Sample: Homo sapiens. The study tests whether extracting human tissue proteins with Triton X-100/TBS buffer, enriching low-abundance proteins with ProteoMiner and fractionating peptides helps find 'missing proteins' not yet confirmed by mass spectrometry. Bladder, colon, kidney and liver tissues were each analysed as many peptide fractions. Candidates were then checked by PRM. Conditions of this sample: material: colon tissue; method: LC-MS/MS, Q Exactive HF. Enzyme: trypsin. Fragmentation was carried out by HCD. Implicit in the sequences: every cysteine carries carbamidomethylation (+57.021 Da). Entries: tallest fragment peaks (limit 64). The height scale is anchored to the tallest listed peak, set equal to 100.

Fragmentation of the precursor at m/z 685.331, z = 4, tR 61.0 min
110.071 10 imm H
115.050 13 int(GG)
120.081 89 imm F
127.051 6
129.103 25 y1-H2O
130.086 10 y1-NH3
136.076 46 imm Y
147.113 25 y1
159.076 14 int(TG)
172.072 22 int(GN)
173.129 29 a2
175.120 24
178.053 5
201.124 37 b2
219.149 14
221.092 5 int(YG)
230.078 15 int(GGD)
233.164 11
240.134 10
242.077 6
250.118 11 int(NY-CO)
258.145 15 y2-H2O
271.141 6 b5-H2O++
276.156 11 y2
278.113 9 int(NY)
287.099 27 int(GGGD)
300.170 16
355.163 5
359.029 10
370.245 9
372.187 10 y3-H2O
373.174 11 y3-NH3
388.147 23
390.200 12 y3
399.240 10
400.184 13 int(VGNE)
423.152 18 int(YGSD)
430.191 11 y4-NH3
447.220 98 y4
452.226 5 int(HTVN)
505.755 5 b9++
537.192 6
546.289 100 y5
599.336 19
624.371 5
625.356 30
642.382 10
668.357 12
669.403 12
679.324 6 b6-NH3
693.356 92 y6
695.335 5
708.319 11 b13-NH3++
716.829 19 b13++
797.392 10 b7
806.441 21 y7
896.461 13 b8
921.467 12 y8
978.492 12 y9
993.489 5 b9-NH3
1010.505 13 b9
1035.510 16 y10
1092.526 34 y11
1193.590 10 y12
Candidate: ISN(deam)SRHTVNYGSDLTGGGDLFVGNEK (almost certain)
Modifications: deamidation on N3
Molecular formula: C116H180N34O43
Intensity explained: 80%
Backbone bonds with an ion: 17 of 25
Source protein: Keratin, type I cytoskeletal 20 (KRT20, P35900)
Position in protein: 46-71
Neutral mass: 2737.295 Da
Order not shown by the fragments: I1-S2, N3-T7, Y10-D13